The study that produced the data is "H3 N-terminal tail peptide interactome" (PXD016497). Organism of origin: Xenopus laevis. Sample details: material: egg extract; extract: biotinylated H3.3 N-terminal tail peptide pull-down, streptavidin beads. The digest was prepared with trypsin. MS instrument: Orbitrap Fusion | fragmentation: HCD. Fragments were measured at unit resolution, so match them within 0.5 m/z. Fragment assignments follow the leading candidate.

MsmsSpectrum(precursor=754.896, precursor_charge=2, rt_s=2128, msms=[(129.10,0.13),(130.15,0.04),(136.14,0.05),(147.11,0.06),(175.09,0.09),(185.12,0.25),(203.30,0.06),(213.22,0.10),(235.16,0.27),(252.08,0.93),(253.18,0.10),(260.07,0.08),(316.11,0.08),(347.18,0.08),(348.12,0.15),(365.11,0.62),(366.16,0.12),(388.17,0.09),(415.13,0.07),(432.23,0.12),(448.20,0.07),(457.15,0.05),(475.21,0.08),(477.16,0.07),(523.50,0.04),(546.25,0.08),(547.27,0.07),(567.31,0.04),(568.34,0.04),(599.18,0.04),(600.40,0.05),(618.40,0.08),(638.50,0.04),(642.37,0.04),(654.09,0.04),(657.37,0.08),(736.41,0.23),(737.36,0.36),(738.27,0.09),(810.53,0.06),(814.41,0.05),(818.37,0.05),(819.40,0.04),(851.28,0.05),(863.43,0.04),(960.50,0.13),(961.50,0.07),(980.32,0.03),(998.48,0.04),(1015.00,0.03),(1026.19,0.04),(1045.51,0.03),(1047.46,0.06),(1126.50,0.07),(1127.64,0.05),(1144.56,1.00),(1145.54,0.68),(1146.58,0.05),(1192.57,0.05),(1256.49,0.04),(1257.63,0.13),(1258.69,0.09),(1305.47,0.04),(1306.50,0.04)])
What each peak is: 147.11 = y1 | 388.17 = y4 | 475.21 = y5 | 546.25 = y6 | 863.43 = y9 | 432.23 = y9++ | 960.50 = y10 | 1047.46 = y11 | 1144.56 = y12 | 1257.63 = y13 | 252.08 = b2 | 365.11 = b3 | 129.10 = y1-H2O | 457.15 = y5-H2O | 1126.50 = y12-H2O | 235.16 = b2-NH3 | 348.12 = b3-NH3 | 618.40 = a6 | 366.16 = b3 13C | 961.50 = y10 13C | 1127.64 = y12-H2O 13C | 1145.54 = y12 13C | 1258.69 = y13 13C
Likeliest peptide: NHIPSPIGFASGPSK
ID confidence: 99%
Close rivals: n/a
Modified residues: none | Calculated mass: 1507.7783 Da | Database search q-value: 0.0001 | Protein match: Eukaryotic translation initiation factor 4E nuclear import factor 1 S homeolog isoform X1 (eif4enif1.S, A0A8J1LRY4)